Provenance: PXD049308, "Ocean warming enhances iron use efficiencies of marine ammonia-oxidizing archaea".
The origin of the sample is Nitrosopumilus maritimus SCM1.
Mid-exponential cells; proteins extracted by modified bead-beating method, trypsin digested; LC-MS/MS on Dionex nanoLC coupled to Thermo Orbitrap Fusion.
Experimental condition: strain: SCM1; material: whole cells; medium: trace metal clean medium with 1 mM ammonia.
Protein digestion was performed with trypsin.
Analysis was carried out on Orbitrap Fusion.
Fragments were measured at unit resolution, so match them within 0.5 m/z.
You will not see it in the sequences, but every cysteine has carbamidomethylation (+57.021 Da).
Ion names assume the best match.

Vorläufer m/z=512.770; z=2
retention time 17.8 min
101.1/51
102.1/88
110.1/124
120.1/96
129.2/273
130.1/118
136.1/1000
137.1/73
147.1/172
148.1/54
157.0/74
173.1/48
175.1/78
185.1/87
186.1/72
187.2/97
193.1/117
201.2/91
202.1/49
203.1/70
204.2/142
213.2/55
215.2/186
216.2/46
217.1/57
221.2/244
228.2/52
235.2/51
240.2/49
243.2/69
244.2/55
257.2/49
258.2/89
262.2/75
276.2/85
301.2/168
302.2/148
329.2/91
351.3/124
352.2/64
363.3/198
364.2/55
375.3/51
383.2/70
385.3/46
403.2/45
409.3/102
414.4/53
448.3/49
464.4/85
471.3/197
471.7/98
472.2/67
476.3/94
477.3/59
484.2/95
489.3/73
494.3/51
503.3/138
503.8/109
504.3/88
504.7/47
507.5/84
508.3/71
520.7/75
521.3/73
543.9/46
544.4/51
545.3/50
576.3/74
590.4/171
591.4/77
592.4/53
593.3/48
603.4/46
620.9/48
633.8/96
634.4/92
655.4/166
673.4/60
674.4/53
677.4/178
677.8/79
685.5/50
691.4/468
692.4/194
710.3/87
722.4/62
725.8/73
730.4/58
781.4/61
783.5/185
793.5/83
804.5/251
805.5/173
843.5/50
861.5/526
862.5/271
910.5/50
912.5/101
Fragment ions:
y1+ 147.1
y2+ 262.2
y3+ 363.3
y4+ 476.3
y5+ 590.4
y6+ 691.4
y7+ 804.5
y8+ 861.5
b2+ 221.2
y1-H2O+ 129.2
y6-H2O+ 673.4
y8-H2O+ 843.5
b2-H2O+ 203.1
a2+ 193.1
a5+ 521.3
a6+ 634.4
precursor-H2O++ 503.8
y3+ 13C 364.2
y5+ 13C 591.4
y6+ 13C 692.4
y8+ 13C 862.5
Peptide call: YGLTNITDK
Assignment confidence: secure
Theoretical neutral mass: 1023.5237 Da; Intensity explained: 33%; Bond coverage: 8 of 8; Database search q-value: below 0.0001; Protein match: Type 2 DNA topoisomerase 6 subunit A (top6A, A9A3P1); Position in protein: 350-358; Organism: Nitrosopumilus maritimus; Measured neutral mass: 1023.525 Da